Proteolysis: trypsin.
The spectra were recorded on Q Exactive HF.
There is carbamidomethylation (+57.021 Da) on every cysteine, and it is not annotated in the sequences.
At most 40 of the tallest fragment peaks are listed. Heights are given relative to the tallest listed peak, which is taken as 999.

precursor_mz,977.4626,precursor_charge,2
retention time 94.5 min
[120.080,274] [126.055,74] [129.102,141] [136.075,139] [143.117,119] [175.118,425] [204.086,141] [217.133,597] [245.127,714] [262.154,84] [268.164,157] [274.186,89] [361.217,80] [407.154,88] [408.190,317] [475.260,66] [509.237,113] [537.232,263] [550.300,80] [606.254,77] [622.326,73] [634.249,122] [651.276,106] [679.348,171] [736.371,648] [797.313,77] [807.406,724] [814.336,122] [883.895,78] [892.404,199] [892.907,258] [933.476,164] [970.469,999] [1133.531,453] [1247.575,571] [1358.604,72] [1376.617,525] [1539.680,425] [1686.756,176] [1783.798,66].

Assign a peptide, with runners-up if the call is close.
{"GLPFYENYYAGGFNSVR": "confident"}

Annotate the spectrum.
immonium F (120.080) | immonium Y (136.075) | a2+ (143.117) | y1+ (175.118) | PF-CO internal (217.133) | PF internal (245.127) | b3+ (268.164) | y2+ (274.186) | y3+ (361.217) | YEN internal (407.154) | PFY internal (408.190) | y4+ (475.260) | PFYE internal (537.232) | y5+ (622.326) | PFYEN internal (651.276) | y6+ (679.348) | y7+ (736.371) | y8+ (807.406) | PFYENY internal (814.336) | y15-NH3++ (883.895) | y15++ (892.404) | y15++ iso1 (892.907) | y9+ (970.469) | y10+ (1133.531) | y11+ (1247.575) | y12-H2O+ (1358.604) | y12+ (1376.617) | y13+ (1539.680) | y14+ (1686.756) | y15+ (1783.798)